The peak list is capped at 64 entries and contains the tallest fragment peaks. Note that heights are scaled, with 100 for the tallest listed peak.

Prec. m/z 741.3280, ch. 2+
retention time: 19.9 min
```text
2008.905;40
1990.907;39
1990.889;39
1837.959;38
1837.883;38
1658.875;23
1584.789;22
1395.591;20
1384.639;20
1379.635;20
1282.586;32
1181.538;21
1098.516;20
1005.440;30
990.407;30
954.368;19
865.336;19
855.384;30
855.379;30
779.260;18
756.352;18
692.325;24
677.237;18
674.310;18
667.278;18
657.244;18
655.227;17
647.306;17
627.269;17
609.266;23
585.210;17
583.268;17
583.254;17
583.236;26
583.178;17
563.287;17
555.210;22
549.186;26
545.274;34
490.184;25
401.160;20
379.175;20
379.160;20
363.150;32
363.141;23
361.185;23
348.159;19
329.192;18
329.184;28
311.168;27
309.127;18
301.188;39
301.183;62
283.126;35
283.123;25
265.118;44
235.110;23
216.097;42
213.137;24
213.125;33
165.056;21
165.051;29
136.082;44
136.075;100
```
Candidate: TGGIYAEYQDTTY [99%]
Formula: C66H92N14O25
Calculated mass: 1480.6358 Da
Mass error: +3.8 ppm
Bond coverage: 7 of 12
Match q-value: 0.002
Source protein: Cathepsin Z (CTSZ, Q9UBR2)
Fragment assignments:
```text
2008.905;40 ?
1990.907;39 ?
1990.889;39 ?
1837.959;38 ?
1837.883;38 ?
1658.875;23 ?
1584.789;22 ?
1395.591;20 ?
1384.639;20 ?
1379.635;20 ?
1282.586;32 ?
1181.538;21 ?
1098.516;20 ?
1005.440;30 ?
990.407;30 y8+
954.368;19 ?
865.336;19 ?
855.384;30 b8+
855.379;30 ?
779.260;18 ?
756.352;18 ?
692.325;24 b7+
677.237;18 ?
674.310;18 b7-H2O+
667.278;18 ?
657.244;18 ?
655.227;17 ?
647.306;17 ?
627.269;17 y5+
609.266;23 ?
585.210;17 ?
583.268;17 ?
583.254;17 ?
583.236;26 ?
583.178;17 ?
563.287;17 b6+
555.210;22 ?
549.186;26 ?
545.274;34 b6-H2O+
490.184;25 ?
401.160;20 ?
379.175;20 ?
379.160;20 ?
363.150;32 ?
363.141;23 ?
361.185;23 ?
348.159;19 ?
329.192;18 ?
329.184;28 b4+
311.168;27 b4-H2O+
309.127;18 ?
301.188;39 a4+
301.183;62 ?
283.126;35 y2+
283.123;25 ?
265.118;44 y2-H2O+
235.110;23 ?
216.097;42 b3+
213.137;24 ?
213.125;33 ?
165.056;21 ?
165.051;29 ?
136.082;44 ?
136.075;100 immonium Y
```

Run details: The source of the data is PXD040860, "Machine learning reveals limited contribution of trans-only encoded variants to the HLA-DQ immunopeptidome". Origin (species): Homo sapiens. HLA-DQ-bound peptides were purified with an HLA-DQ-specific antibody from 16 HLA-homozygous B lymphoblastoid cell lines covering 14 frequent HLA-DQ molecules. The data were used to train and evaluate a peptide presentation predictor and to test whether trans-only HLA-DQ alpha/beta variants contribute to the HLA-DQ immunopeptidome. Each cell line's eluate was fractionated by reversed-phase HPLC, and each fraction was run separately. Sample details: run type: fraction series; material: HLA-homozygous B lymphoblastoid cells; medium: RPMI with 15% fetal bovine serum and sodium pyruvate; extract: HLA-DQ-bound peptides (SPVL3 antibody affinity eluate); fraction: RP-HPLC fraction 21. The samples were not digested with a protease. The data come from TripleTOF 5600.